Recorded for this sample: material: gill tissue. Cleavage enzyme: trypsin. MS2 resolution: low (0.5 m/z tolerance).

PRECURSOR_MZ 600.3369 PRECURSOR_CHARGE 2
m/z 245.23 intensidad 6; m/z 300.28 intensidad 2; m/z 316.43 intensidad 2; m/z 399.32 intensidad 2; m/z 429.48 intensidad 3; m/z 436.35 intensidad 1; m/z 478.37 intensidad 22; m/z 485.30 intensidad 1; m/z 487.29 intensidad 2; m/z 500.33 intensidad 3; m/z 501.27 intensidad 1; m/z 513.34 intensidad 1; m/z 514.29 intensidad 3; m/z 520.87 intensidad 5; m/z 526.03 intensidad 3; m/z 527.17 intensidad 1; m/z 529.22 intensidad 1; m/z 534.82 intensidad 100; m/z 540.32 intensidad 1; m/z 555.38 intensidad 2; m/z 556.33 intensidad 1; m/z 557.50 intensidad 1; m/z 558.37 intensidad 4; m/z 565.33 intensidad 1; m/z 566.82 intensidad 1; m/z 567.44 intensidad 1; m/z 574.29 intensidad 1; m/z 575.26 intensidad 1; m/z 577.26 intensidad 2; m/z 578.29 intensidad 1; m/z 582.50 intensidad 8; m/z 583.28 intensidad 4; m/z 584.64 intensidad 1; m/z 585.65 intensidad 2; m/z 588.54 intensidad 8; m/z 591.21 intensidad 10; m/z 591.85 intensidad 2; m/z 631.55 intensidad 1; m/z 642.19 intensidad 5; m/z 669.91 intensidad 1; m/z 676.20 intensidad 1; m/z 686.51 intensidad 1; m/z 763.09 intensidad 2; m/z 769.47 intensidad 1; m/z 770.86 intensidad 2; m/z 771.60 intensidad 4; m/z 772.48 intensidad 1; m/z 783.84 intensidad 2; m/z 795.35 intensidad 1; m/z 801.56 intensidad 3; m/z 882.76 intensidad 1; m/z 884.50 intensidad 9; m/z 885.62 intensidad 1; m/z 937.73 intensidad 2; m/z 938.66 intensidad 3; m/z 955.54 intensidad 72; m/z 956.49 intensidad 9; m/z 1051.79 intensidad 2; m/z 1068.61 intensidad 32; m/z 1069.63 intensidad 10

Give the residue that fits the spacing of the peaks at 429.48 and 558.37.
A gap of 128.89 fits glutamate (E), residue mass 129.04.

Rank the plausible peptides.
LWVDQELAII, 0.99

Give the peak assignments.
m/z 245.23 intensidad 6 y2; m/z 300.28 intensidad 2 b2; m/z 316.43 intensidad 2 y3; m/z 399.32 intensidad 2 b3; m/z 429.48 intensidad 3 y4; m/z 436.35 intensidad 1 n/a; m/z 478.37 intensidad 22 n/a; m/z 485.30 intensidad 1 n/a; m/z 487.29 intensidad 2 n/a; m/z 500.33 intensidad 3 n/a; m/z 501.27 intensidad 1 n/a; m/z 513.34 intensidad 1 n/a; m/z 514.29 intensidad 3 b4; m/z 520.87 intensidad 5 n/a; m/z 526.03 intensidad 3 n/a; m/z 527.17 intensidad 1 n/a; m/z 529.22 intensidad 1 n/a; m/z 534.82 intensidad 100 n/a; m/z 540.32 intensidad 1 n/a; m/z 555.38 intensidad 2 n/a; m/z 556.33 intensidad 1 n/a; m/z 557.50 intensidad 1 n/a; m/z 558.37 intensidad 4 y5; m/z 565.33 intensidad 1 n/a; m/z 566.82 intensidad 1 n/a; m/z 567.44 intensidad 1 n/a; m/z 574.29 intensidad 1 n/a; m/z 575.26 intensidad 1 n/a; m/z 577.26 intensidad 2 n/a; m/z 578.29 intensidad 1 n/a; m/z 582.50 intensidad 8 n/a; m/z 583.28 intensidad 4 n/a; m/z 584.64 intensidad 1 n/a; m/z 585.65 intensidad 2 n/a; m/z 588.54 intensidad 8 n/a; m/z 591.21 intensidad 10 p-H2O(2+); m/z 591.85 intensidad 2 n/a; m/z 631.55 intensidad 1 n/a; m/z 642.19 intensidad 5 n/a; m/z 669.91 intensidad 1 n/a; m/z 676.20 intensidad 1 n/a; m/z 686.51 intensidad 1 n/a; m/z 763.09 intensidad 2 n/a; m/z 769.47 intensidad 1 n/a; m/z 770.86 intensidad 2 n/a; m/z 771.60 intensidad 4 b6; m/z 772.48 intensidad 1 b6+i; m/z 783.84 intensidad 2 n/a; m/z 795.35 intensidad 1 n/a; m/z 801.56 intensidad 3 y7; m/z 882.76 intensidad 1 n/a; m/z 884.50 intensidad 9 b7; m/z 885.62 intensidad 1 b7+i; m/z 937.73 intensidad 2 n/a; m/z 938.66 intensidad 3 n/a; m/z 955.54 intensidad 72 b8; m/z 956.49 intensidad 9 b8+i; m/z 1051.79 intensidad 2 n/a; m/z 1068.61 intensidad 32 b9; m/z 1069.63 intensidad 10 n/a

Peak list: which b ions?
b2, b3, b4, b6, b7, b8 and b9.

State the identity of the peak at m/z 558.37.
m/z 558.37 is due to y5, that is, the last 5 residues (ELAII), charge 1+.